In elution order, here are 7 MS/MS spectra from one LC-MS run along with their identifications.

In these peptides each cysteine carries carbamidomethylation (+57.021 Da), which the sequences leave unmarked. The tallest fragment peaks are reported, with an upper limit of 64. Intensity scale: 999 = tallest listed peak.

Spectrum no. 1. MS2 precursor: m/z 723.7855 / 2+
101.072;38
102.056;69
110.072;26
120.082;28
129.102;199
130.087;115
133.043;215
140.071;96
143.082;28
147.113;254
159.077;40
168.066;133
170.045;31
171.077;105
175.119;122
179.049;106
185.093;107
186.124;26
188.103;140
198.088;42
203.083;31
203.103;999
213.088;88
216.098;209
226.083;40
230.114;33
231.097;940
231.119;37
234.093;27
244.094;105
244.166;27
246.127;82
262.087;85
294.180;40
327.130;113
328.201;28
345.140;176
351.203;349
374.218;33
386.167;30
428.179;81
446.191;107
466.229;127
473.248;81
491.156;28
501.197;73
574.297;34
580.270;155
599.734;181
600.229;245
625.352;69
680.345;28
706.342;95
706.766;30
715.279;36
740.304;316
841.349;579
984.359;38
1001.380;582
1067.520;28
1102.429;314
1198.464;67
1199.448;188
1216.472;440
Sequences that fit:
* TENTCTCNDGFK (very strong, 99%)
PTMs: only the fixed ones; Theoretical neutral mass: 1445.5551 Da; Share of listed intensity explained: 83%; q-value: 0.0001
Labelled peaks:
101.072;38 (unknown)
102.056;69 (imm(E))
110.072;26 (unknown)
120.082;28 (imm(F))
129.102;199 (y1-H2O)
130.087;115 (y1-NH3)
133.043;215 (imm(C(cam)))
140.071;96 (unknown)
143.082;28 (unknown)
147.113;254 (y1)
159.077;40 (unknown)
168.066;133 (unknown)
170.045;31 (unknown)
171.077;105 (unknown)
175.119;122 (unknown)
179.049;106 (unknown)
185.093;107 (unknown)
186.124;26 (unknown)
188.103;140 (int. NT-CO)
198.088;42 (int. NT-H2O)
203.083;31 (unknown)
203.103;999 (a2)
213.088;88 (b2-H2O)
216.098;209 (int. NT)
226.083;40 (int. EN-H2O)
230.114;33 (unknown)
231.097;940 (b2)
231.119;37 (unknown)
234.093;27 (int. TC-CO)
244.094;105 (int. EN)
244.166;27 (unknown)
246.127;82 (unknown)
262.087;85 (int. TC)
294.180;40 (y2)
327.130;113 (b3-H2O)
328.201;28 (unknown)
345.140;176 (b3)
351.203;349 (y3)
374.218;33 (unknown)
386.167;30 (unknown)
428.179;81 (b4-H2O)
446.191;107 (b4)
466.229;127 (y4)
473.248;81 (unknown)
491.156;28 (int. TCND)
501.197;73 (y8^2)
574.297;34 (unknown)
580.270;155 (y5)
599.734;181 (y10-H2O^2)
600.229;245 (y10-NH3^2)
625.352;69 (unknown)
680.345;28 (unknown)
706.342;95 (unknown)
706.766;30 (unknown)
715.279;36 (unknown)
740.304;316 (y6)
841.349;579 (y7)
984.359;38 (y8-NH3)
1001.380;582 (y8)
1067.520;28 (unknown)
1102.429;314 (y9)
1198.464;67 (y10-H2O)
1199.448;188 (y10-NH3)
1216.472;440 (y10)

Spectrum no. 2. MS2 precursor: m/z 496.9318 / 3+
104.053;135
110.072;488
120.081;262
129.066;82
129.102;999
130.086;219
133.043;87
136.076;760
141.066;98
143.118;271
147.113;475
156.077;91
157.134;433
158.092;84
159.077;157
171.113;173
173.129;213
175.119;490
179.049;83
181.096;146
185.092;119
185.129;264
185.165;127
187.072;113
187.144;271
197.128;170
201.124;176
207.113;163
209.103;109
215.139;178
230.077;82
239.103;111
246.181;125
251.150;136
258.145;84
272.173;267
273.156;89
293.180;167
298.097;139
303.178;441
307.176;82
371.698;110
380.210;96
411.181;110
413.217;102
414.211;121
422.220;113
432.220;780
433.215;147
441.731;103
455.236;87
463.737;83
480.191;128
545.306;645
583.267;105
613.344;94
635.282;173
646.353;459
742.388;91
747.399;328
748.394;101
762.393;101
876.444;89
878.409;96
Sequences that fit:
* KIHAYETTIEQR (very strong, 99%)
PTMs: none; Theoretical neutral mass: 1487.7732 Da; Share of listed intensity explained: 47%; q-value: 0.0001
Labelled peaks:
104.053;135 (unknown)
110.072;488 (imm(H))
120.081;262 (unknown)
129.066;82 (unknown)
129.102;999 (unknown)
130.086;219 (unknown)
133.043;87 (unknown)
136.076;760 (imm(Y))
141.066;98 (unknown)
143.118;271 (unknown)
147.113;475 (unknown)
156.077;91 (unknown)
157.134;433 (unknown)
158.092;84 (y1-NH3)
159.077;157 (unknown)
171.113;173 (unknown)
173.129;213 (unknown)
175.119;490 (y1)
179.049;83 (unknown)
181.096;146 (unknown)
185.092;119 (unknown)
185.129;264 (unknown)
185.165;127 (unknown)
187.072;113 (unknown)
187.144;271 (int. TI-CO)
197.128;170 (int. TI-H2O)
201.124;176 (unknown)
207.113;163 (unknown)
209.103;109 (int. HA)
215.139;178 (int. TI)
230.077;82 (unknown)
239.103;111 (unknown)
246.181;125 (unknown)
251.150;136 (int. IH)
258.145;84 (unknown)
272.173;267 (unknown)
273.156;89 (y4^2)
293.180;167 (unknown)
298.097;139 (unknown)
303.178;441 (y2)
307.176;82 (b5^2)
371.698;110 (b6^2)
380.210;96 (unknown)
411.181;110 (unknown)
413.217;102 (b7-H2O^2)
414.211;121 (y3-H2O)
422.220;113 (b7^2)
432.220;780 (y3)
433.215;147 (unknown)
441.731;103 (unknown)
455.236;87 (unknown)
463.737;83 (b8-H2O^2)
480.191;128 (unknown)
545.306;645 (y4)
583.267;105 (unknown)
613.344;94 (b5)
635.282;173 (unknown)
646.353;459 (y5)
742.388;91 (b6)
747.399;328 (y6)
748.394;101 (unknown)
762.393;101 (unknown)
876.444;89 (y7)
878.409;96 (unknown)

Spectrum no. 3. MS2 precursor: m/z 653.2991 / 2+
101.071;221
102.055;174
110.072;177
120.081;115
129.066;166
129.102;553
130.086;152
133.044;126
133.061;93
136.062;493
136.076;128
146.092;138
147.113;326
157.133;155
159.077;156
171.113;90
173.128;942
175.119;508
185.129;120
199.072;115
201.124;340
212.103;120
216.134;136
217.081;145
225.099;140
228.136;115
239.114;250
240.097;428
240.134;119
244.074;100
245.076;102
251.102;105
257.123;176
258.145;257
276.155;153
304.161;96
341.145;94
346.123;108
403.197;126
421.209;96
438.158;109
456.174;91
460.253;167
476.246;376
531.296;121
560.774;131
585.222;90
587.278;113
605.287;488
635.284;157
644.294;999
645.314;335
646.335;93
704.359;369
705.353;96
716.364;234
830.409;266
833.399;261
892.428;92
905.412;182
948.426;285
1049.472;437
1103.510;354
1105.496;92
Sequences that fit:
* QQTDEVESVDR (very strong, 99%)
PTMs: none; Theoretical neutral mass: 1304.5844 Da; Share of listed intensity explained: 38%; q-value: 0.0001
Labelled peaks:
101.071;221 (a1)
102.055;174 (imm(E))
110.072;177 (unknown)
120.081;115 (unknown)
129.066;166 (unknown)
129.102;553 (unknown)
130.086;152 (unknown)
133.044;126 (unknown)
133.061;93 (unknown)
136.062;493 (unknown)
136.076;128 (unknown)
146.092;138 (unknown)
147.113;326 (unknown)
157.133;155 (unknown)
159.077;156 (unknown)
171.113;90 (unknown)
173.128;942 (unknown)
175.119;508 (y1)
185.129;120 (unknown)
199.072;115 (unknown)
201.124;340 (unknown)
212.103;120 (unknown)
216.134;136 (unknown)
217.081;145 (unknown)
225.099;140 (unknown)
228.136;115 (unknown)
239.114;250 (b2-H2O)
240.097;428 (b2-NH3)
240.134;119 (unknown)
244.074;100 (unknown)
245.076;102 (unknown)
251.102;105 (unknown)
257.123;176 (b2)
258.145;257 (unknown)
276.155;153 (unknown)
304.161;96 (unknown)
341.145;94 (b3-NH3)
346.123;108 (int. TDE)
403.197;126 (unknown)
421.209;96 (unknown)
438.158;109 (unknown)
456.174;91 (b4-NH3)
460.253;167 (unknown)
476.246;376 (y4)
531.296;121 (unknown)
560.774;131 (unknown)
585.222;90 (unknown)
587.278;113 (y5-H2O)
605.287;488 (y5)
635.284;157 (unknown)
644.294;999 (precursor-H2O^2)
645.314;335 (unknown)
646.335;93 (unknown)
704.359;369 (y6)
705.353;96 (unknown)
716.364;234 (unknown)
830.409;266 (unknown)
833.399;261 (y7)
892.428;92 (unknown)
905.412;182 (unknown)
948.426;285 (y8)
1049.472;437 (y9)
1103.510;354 (unknown)
1105.496;92 (unknown)

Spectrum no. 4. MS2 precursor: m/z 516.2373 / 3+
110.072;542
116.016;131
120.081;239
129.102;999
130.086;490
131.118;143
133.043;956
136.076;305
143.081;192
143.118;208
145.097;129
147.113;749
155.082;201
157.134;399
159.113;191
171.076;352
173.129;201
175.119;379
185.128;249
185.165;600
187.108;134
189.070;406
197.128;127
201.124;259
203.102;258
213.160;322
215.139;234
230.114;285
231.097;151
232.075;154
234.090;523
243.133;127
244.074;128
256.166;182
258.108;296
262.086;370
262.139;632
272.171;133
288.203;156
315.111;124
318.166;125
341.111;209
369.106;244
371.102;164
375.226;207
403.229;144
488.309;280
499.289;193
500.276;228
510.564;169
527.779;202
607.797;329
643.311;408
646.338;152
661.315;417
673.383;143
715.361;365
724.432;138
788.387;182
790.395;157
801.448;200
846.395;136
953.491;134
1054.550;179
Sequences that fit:
* CTACTNDHVLIDK (very strong, 99%)
PTMs: only the fixed ones; Theoretical neutral mass: 1545.6916 Da; Share of listed intensity explained: 43%; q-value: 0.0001
Labelled peaks:
110.072;542 (imm(H))
116.016;131 (unknown)
120.081;239 (unknown)
129.102;999 (y1-H2O)
130.086;490 (y1-NH3)
131.118;143 (unknown)
133.043;956 (a1)
136.076;305 (unknown)
143.081;192 (unknown)
143.118;208 (unknown)
145.097;129 (unknown)
147.113;749 (y1)
155.082;201 (unknown)
157.134;399 (unknown)
159.113;191 (unknown)
171.076;352 (unknown)
173.129;201 (unknown)
175.119;379 (unknown)
185.128;249 (unknown)
185.165;600 (unknown)
187.108;134 (unknown)
189.070;406 (unknown)
197.128;127 (unknown)
201.124;259 (unknown)
203.102;258 (unknown)
213.160;322 (unknown)
215.139;234 (unknown)
230.114;285 (unknown)
231.097;151 (unknown)
232.075;154 (unknown)
234.090;523 (a2)
243.133;127 (unknown)
244.074;128 (b2-H2O)
256.166;182 (unknown)
258.108;296 (unknown)
262.086;370 (b2)
262.139;632 (y2)
272.171;133 (unknown)
288.203;156 (unknown)
315.111;124 (b3-H2O)
318.166;125 (unknown)
341.111;209 (unknown)
369.106;244 (unknown)
371.102;164 (unknown)
375.226;207 (y3)
403.229;144 (unknown)
488.309;280 (y4)
499.289;193 (unknown)
500.276;228 (unknown)
510.564;169 (precursor-NH3^3)
527.779;202 (y9^2)
607.797;329 (y10^2)
643.311;408 (y11^2)
646.338;152 (unknown)
661.315;417 (unknown)
673.383;143 (unknown)
715.361;365 (unknown)
724.432;138 (y6)
788.387;182 (unknown)
790.395;157 (unknown)
801.448;200 (unknown)
846.395;136 (unknown)
953.491;134 (y8)
1054.550;179 (y9)

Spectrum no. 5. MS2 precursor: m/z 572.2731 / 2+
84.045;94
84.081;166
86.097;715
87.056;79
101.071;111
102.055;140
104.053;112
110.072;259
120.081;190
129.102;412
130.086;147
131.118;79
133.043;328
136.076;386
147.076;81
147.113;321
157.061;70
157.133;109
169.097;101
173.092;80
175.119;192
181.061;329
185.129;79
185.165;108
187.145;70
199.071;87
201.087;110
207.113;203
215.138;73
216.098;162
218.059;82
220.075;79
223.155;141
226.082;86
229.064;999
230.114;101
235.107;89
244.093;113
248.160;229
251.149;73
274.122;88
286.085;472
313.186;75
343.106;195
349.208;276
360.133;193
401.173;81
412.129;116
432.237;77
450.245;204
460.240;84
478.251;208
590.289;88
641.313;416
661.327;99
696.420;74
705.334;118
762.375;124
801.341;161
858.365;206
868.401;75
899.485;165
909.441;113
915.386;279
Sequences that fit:
* AYFTANAETR (strong, 90%)
PTMs: none; Theoretical neutral mass: 1142.5356 Da; Share of listed intensity explained: 16%; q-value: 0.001
Labelled peaks:
84.045;94 (imm(E-H2O))
84.081;166 (unknown)
86.097;715 (unknown)
87.056;79 (imm(N))
101.071;111 (unknown)
102.055;140 (imm(E))
104.053;112 (unknown)
110.072;259 (unknown)
120.081;190 (imm(F))
129.102;412 (unknown)
130.086;147 (unknown)
131.118;79 (unknown)
133.043;328 (unknown)
136.076;386 (imm(Y))
147.076;81 (unknown)
147.113;321 (unknown)
157.061;70 (unknown)
157.133;109 (unknown)
169.097;101 (unknown)
173.092;80 (unknown)
175.119;192 (y1)
181.061;329 (unknown)
185.129;79 (unknown)
185.165;108 (unknown)
187.145;70 (unknown)
199.071;87 (unknown)
201.087;110 (unknown)
207.113;203 (a2)
215.138;73 (unknown)
216.098;162 (unknown)
218.059;82 (unknown)
220.075;79 (unknown)
223.155;141 (unknown)
226.082;86 (unknown)
229.064;999 (unknown)
230.114;101 (unknown)
235.107;89 (b2)
244.093;113 (unknown)
248.160;229 (unknown)
251.149;73 (unknown)
274.122;88 (unknown)
286.085;472 (unknown)
313.186;75 (unknown)
343.106;195 (unknown)
349.208;276 (unknown)
360.133;193 (unknown)
401.173;81 (unknown)
412.129;116 (unknown)
432.237;77 (unknown)
450.245;204 (unknown)
460.240;84 (unknown)
478.251;208 (unknown)
590.289;88 (y5)
641.313;416 (unknown)
661.327;99 (y6)
696.420;74 (unknown)
705.334;118 (unknown)
762.375;124 (y7)
801.341;161 (unknown)
858.365;206 (unknown)
868.401;75 (unknown)
899.485;165 (unknown)
909.441;113 (y8)
915.386;279 (unknown)

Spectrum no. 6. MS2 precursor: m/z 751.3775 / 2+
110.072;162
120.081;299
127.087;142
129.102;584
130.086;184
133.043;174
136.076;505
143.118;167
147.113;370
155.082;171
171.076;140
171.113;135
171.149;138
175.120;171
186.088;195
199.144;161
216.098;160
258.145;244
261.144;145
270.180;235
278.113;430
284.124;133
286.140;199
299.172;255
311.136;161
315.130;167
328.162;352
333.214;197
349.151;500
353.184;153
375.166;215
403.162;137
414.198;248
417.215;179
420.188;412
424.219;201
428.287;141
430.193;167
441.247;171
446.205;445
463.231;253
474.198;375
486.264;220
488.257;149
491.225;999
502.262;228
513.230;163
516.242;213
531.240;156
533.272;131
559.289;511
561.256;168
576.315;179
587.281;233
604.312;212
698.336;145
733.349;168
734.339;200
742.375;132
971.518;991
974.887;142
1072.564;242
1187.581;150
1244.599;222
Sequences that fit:
* SGLGDTPANQEVSVK (strong, 90%)
PTMs: none; Theoretical neutral mass: 1500.7420 Da; Share of listed intensity explained: 27%; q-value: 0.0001
Labelled peaks:
110.072;162 (unknown)
120.081;299 (unknown)
127.087;142 (unknown)
129.102;584 (y1-H2O)
130.086;184 (y1-NH3)
133.043;174 (unknown)
136.076;505 (unknown)
143.118;167 (unknown)
147.113;370 (y1)
155.082;171 (unknown)
171.076;140 (unknown)
171.113;135 (unknown)
171.149;138 (unknown)
175.120;171 (unknown)
186.088;195 (unknown)
199.144;161 (unknown)
216.098;160 (unknown)
258.145;244 (b3)
261.144;145 (unknown)
270.180;235 (unknown)
278.113;430 (unknown)
284.124;133 (unknown)
286.140;199 (int. LGD)
299.172;255 (unknown)
311.136;161 (unknown)
315.130;167 (unknown)
328.162;352 (unknown)
333.214;197 (y3)
349.151;500 (unknown)
353.184;153 (unknown)
375.166;215 (unknown)
403.162;137 (unknown)
414.198;248 (unknown)
417.215;179 (unknown)
420.188;412 (unknown)
424.219;201 (unknown)
428.287;141 (unknown)
430.193;167 (b5)
441.247;171 (unknown)
446.205;445 (unknown)
463.231;253 (unknown)
474.198;375 (unknown)
486.264;220 (y9^2)
488.257;149 (unknown)
491.225;999 (unknown)
502.262;228 (unknown)
513.230;163 (b6-H2O)
516.242;213 (unknown)
531.240;156 (b6)
533.272;131 (unknown)
559.289;511 (unknown)
561.256;168 (unknown)
576.315;179 (unknown)
587.281;233 (unknown)
604.312;212 (unknown)
698.336;145 (unknown)
733.349;168 (unknown)
734.339;200 (unknown)
742.375;132 (precursor-H2O^2)
971.518;991 (y9)
974.887;142 (unknown)
1072.564;242 (y10)
1187.581;150 (y11)
1244.599;222 (y12)

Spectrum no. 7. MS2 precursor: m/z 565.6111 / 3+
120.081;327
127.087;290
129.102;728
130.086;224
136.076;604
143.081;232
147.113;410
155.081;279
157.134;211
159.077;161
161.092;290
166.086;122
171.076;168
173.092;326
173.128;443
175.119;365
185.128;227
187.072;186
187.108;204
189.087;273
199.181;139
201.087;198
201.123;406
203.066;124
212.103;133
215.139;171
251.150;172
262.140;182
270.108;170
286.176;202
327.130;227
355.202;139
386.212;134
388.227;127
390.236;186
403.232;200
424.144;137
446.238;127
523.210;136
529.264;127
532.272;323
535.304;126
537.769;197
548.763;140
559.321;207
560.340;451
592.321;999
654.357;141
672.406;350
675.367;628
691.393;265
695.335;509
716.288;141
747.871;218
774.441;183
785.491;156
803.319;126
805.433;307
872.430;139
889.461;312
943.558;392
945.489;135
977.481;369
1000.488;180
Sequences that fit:
* AELRPSMSQYEVER (very strong, 99%)
PTMs: none; Theoretical neutral mass: 1693.8094 Da; Share of listed intensity explained: 21%; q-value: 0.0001
Labelled peaks:
120.081;327 (unknown)
127.087;290 (unknown)
129.102;728 (unknown)
130.086;224 (unknown)
136.076;604 (imm(Y))
143.081;232 (unknown)
147.113;410 (unknown)
155.081;279 (unknown)
157.134;211 (unknown)
159.077;161 (unknown)
161.092;290 (unknown)
166.086;122 (unknown)
171.076;168 (unknown)
173.092;326 (a2)
173.128;443 (unknown)
175.119;365 (y1)
185.128;227 (unknown)
187.072;186 (unknown)
187.108;204 (unknown)
189.087;273 (unknown)
199.181;139 (unknown)
201.087;198 (b2)
201.123;406 (unknown)
203.066;124 (unknown)
212.103;133 (unknown)
215.139;171 (unknown)
251.150;172 (unknown)
262.140;182 (unknown)
270.108;170 (unknown)
286.176;202 (a3)
327.130;227 (unknown)
355.202;139 (unknown)
386.212;134 (unknown)
388.227;127 (unknown)
390.236;186 (unknown)
403.232;200 (y3)
424.144;137 (unknown)
446.238;127 (unknown)
523.210;136 (unknown)
529.264;127 (unknown)
532.272;323 (y4)
535.304;126 (unknown)
537.769;197 (unknown)
548.763;140 (unknown)
559.321;207 (unknown)
560.340;451 (unknown)
592.321;999 (unknown)
654.357;141 (b6)
672.406;350 (unknown)
675.367;628 (unknown)
691.393;265 (unknown)
695.335;509 (y5)
716.288;141 (unknown)
747.871;218 (y12^2)
774.441;183 (unknown)
785.491;156 (unknown)
803.319;126 (unknown)
805.433;307 (unknown)
872.430;139 (b8)
889.461;312 (unknown)
943.558;392 (unknown)
945.489;135 (unknown)
977.481;369 (unknown)
1000.488;180 (b9)

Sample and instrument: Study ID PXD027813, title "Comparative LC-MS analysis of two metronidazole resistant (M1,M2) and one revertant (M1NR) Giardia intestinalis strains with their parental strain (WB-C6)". The sample was prepared from Giardia lamblia ATCC 50803. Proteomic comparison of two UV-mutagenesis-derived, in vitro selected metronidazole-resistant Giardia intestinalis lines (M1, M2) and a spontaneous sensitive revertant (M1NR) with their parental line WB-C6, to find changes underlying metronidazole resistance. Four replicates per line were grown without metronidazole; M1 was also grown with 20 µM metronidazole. Trophozoites grown to 80% confluence in TYI-S-33, PBS-washed pellets lysed in octyl glucopyranoside/6 M urea, reduced, alkylated, on-filter trypsin digest; label-free 150 min C18 reversed-phase gradient on Q Exactive Plus Orbitrap. The sample: material: trophozoite cells; medium: TYI-S-33; strain: WB-C6; genotype: parental, metronidazole sensitive. Cleavage enzyme: trypsin. Recorded with HCD fragmentation (instrument: Q Exactive Plus).